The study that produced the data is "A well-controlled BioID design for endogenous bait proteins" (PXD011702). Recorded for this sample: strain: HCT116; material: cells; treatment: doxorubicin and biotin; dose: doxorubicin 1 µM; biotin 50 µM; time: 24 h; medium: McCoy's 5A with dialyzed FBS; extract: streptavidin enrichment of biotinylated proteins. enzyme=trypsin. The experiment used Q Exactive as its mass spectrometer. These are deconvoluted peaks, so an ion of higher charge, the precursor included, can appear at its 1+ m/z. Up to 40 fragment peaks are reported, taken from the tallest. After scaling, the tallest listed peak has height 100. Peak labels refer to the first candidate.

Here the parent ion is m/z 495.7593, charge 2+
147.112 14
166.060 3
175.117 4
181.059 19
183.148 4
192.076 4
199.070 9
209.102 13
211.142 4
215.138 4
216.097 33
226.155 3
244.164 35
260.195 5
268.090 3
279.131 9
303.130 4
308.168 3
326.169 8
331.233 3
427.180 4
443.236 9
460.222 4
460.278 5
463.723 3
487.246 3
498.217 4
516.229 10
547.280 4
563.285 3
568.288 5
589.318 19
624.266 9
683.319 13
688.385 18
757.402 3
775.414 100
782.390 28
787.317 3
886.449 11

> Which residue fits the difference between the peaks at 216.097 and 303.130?
The gap equals 87.033 and corresponds to serine (S), which has a residue mass of 87.032.

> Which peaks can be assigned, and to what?
147.112: y1; 260.195: y2; 331.233: y3; 460.278: y4; 589.318: y5; 688.385: y6; 775.414: y7; 216.097: b2; 303.130: b3; 757.402: y7-H2O; 886.449: y8-NH3; 443.236: y8-H2O 2+; 199.070: b2-NH3; 487.246: precursor-NH3 2+

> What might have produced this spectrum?
SQSVEEALK [very high]

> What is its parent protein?
GMP synthase [glutamine-hydrolyzing] (GMPS, P49915), residues 280 to 288.